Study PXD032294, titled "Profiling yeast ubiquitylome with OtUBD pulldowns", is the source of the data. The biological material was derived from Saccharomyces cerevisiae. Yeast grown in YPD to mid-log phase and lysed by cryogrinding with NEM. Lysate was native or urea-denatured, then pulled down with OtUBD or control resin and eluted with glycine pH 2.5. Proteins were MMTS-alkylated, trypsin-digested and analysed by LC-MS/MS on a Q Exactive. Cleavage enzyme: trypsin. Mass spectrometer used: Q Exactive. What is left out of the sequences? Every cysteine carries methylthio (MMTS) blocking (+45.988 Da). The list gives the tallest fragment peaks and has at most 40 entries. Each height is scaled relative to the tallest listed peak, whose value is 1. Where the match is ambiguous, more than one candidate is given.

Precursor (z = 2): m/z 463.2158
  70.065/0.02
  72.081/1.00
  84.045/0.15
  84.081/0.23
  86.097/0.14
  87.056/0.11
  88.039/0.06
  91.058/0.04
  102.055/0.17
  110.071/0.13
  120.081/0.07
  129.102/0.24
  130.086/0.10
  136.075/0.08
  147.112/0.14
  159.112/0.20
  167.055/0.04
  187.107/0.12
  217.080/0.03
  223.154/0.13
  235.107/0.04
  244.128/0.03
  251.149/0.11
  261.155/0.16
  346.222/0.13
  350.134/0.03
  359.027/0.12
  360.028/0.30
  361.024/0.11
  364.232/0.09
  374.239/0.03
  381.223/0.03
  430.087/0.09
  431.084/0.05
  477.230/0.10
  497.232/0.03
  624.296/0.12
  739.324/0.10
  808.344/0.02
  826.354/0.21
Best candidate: VSDFSENK
Chance of being right: 99%
Other candidates: none
Modified residues: none
Chemical formula: C39H60N10O16
Intensity explained: 67%
Bond coverage: 6 of 7
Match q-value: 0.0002
Protein: Probable ATP-dependent RNA helicase DHR1 (ECM16, Q04217)
Protein positions: 564-571
Protein's organism: Saccharomyces cerevisiae
Neutral mass: 924.417 Da
Fragment ions:
V immonium	72.081
E-H2O immonium	84.045
K-NH3 immonium	84.081
N immonium	87.056
D immonium	88.039
E immonium	102.055
F immonium	120.081
y1-H2O	129.102
y1-NH3	130.086
y1	147.112
a2	159.112
b2	187.107
internal SE	217.080
internal FS	235.107
y2-NH3	244.128
y2	261.155
internal SDF	350.134
y4	477.230
y5	624.296
y6	739.324
y7-H2O	808.344
y7	826.354